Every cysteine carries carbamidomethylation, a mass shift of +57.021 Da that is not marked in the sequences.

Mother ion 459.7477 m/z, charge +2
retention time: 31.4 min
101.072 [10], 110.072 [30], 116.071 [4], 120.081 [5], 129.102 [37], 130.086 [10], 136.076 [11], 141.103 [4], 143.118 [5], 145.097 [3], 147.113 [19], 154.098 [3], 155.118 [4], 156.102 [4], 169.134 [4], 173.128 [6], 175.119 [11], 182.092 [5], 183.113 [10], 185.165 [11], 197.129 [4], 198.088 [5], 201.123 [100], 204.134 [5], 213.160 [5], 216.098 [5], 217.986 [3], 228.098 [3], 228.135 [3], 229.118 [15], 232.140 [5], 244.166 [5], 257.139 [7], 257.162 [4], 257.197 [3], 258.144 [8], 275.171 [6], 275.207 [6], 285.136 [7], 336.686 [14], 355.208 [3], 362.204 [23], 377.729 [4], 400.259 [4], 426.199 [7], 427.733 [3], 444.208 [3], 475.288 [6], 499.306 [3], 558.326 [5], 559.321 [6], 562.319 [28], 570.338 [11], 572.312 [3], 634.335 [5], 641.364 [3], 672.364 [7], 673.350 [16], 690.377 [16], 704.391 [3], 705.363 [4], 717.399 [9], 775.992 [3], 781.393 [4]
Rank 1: DLQSISQK
Conf.: 0.99
Competing matches: nothing close
Precursor error: -1.0 ppm
Explained intensity: 58%
Bonds covered: 6 of 7
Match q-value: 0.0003
Protein's organism: Mus musculus
Observed mass: 917.481 Da
Order taken from the database: D1-L2
Annotated peaks:
101.072 [10] <imm Q>, 110.072 [30] <unassigned>, 116.071 [4] <unassigned>, 120.081 [5] <unassigned>, 129.102 [37] <y1-H2O>, 130.086 [10] <y1-NH3>, 136.076 [11] <unassigned>, 141.103 [4] <unassigned>, 143.118 [5] <unassigned>, 145.097 [3] <unassigned>, 147.113 [19] <y1>, 154.098 [3] <unassigned>, 155.118 [4] <unassigned>, 156.102 [4] <unassigned>, 169.134 [4] <unassigned>, 173.128 [6] <unassigned>, 175.119 [11] <unassigned>, 182.092 [5] <unassigned>, 183.113 [10] <unassigned>, 185.165 [11] <unassigned>, 197.129 [4] <unassigned>, 198.088 [5] <QS-H2O internal>, 201.123 [100] <a2>, 204.134 [5] <unassigned>, 213.160 [5] <unassigned>, 216.098 [5] <QS internal>, 217.986 [3] <unassigned>, 228.098 [3] <unassigned>, 228.135 [3] <unassigned>, 229.118 [15] <b2>, 232.140 [5] <unassigned>, 244.166 [5] <unassigned>, 257.139 [7] <unassigned>, 257.162 [4] <y2-H2O>, 257.197 [3] <unassigned>, 258.144 [8] <y2-NH3>, 275.171 [6] <y2>, 275.207 [6] <unassigned>, 285.136 [7] <unassigned>, 336.686 [14] <y6-H2O²⁺>, 355.208 [3] <unassigned>, 362.204 [23] <y3>, 377.729 [4] <unassigned>, 400.259 [4] <unassigned>, 426.199 [7] <b4-H2O>, 427.733 [3] <unassigned>, 444.208 [3] <b4>, 475.288 [6] <y4>, 499.306 [3] <unassigned>, 558.326 [5] <unassigned>, 559.321 [6] <unassigned>, 562.319 [28] <y5>, 570.338 [11] <unassigned>, 572.312 [3] <unassigned>, 634.335 [5] <unassigned>, 641.364 [3] <unassigned>, 672.364 [7] <y6-H2O>, 673.350 [16] <y6-NH3>, 690.377 [16] <y6>, 704.391 [3] <unassigned>, 705.363 [4] <unassigned>, 717.399 [9] <unassigned>, 775.992 [3] <unassigned>, 781.393 [4] <unassigned>

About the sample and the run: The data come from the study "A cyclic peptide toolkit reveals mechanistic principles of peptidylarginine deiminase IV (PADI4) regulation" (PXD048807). Origin (species): Mus musculus. Sample conditions: strain: E14 mouse embryonic stem cells; material: cell lysate; genotype: stable expression of human PADI4; extract: cyclic peptide pull-down. Digestion protease: trypsin. The fragmentation method was HCD, and the measurements were made on Q Exactive.